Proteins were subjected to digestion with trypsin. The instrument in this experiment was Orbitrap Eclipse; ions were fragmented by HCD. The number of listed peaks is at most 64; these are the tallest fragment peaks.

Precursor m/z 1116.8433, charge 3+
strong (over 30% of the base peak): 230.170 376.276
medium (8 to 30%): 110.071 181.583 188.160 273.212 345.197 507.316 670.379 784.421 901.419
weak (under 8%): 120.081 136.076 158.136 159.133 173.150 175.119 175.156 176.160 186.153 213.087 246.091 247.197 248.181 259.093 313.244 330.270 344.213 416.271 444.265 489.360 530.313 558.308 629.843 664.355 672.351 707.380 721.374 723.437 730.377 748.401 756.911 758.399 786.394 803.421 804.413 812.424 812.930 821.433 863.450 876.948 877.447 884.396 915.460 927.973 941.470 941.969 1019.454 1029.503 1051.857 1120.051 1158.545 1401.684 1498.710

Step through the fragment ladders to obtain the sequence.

Charge 3+ and m/z 1116.8433 put the neutral mass of the precursor at 3347.508 Da.

y-ion series, C-terminus onward, starting at 19.018 (water plus a proton):
y1 376.276: +357.258 = K(+229.16)
y2 507.316: +131.040 = M
y3 670.379: +163.063 = Y
y4 784.421: +114.042 = N
y5 915.460: +131.039 = M
y6 1029.503: +114.043 = N
y7 1158.545: +129.042 = E
Last y -> MH+ (whole peptide): 2189.97 = an unresolved gap

b fragments, read from the N-terminus, starting with one proton (1.007):
b1 345.197: +344.190 = D with the terminal +229.16
b2 444.265: +99.068 = V
b3 558.308: +114.043 = N
b4 672.351: +114.043 = N
b5 786.394: +114.043 = N
b6 901.419: +115.025 = D

From b 901.419, y 1158.545 and the neutral mass: 1289.56 = an unresolved gap

Sequence with mass gaps: (+229.16)-DVNNND[1289.56 Da]ENMNYMK(+229.16).

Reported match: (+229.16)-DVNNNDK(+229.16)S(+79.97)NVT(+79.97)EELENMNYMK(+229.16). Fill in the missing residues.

1289.56 = K(+229.16)S(+79.97)NVT(+79.97)EEL (calculated 1289.551)
Peptide mass: 3347.506 Da (calculated).

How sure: high, 99%
Peak annotations: 376.276: y1; 507.316: y2; 670.379: y3; 784.421: y4; 915.460: y5; 1029.503: y6; 1158.545: y7; 345.197: b1; 444.265: b2; 558.308: b3; 672.351: b4; 786.394: b5; 901.419: b6; 629.843: b7++; 884.396: b6-NH3; 664.355: b8-H3PO4++; 721.374: b9-H3PO4++; 416.271: a2; 530.313: a3; 758.399: a5; 246.091: int NM; 259.093: int EE; 136.076: Imm-Y; 230.170: intact tag